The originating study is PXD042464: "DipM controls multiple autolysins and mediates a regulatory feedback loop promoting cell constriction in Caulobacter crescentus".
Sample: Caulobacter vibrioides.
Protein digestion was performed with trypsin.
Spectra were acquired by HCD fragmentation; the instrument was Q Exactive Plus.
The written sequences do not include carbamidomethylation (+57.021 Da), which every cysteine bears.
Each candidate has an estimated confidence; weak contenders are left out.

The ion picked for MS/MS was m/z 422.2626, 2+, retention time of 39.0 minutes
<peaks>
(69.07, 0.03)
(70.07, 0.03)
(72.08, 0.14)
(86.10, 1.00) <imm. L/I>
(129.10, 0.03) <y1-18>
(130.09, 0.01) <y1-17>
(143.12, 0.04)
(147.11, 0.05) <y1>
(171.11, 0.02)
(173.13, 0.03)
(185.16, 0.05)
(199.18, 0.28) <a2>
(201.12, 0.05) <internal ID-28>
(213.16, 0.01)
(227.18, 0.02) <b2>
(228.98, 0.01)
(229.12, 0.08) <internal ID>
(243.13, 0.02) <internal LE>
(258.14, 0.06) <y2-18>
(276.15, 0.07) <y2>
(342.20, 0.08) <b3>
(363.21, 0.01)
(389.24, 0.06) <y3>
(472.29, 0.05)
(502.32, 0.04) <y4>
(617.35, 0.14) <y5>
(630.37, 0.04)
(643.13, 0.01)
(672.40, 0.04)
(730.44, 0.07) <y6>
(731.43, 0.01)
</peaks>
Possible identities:
1. IIDILEK | very high
Modifications: none; Elemental formula: C39H70N8O12; Theoretical neutral mass: 842.5113 Da; Intensity explained: 79%; Bonds covered: 6 of 6; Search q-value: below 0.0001; Species: Caulobacter vibrioides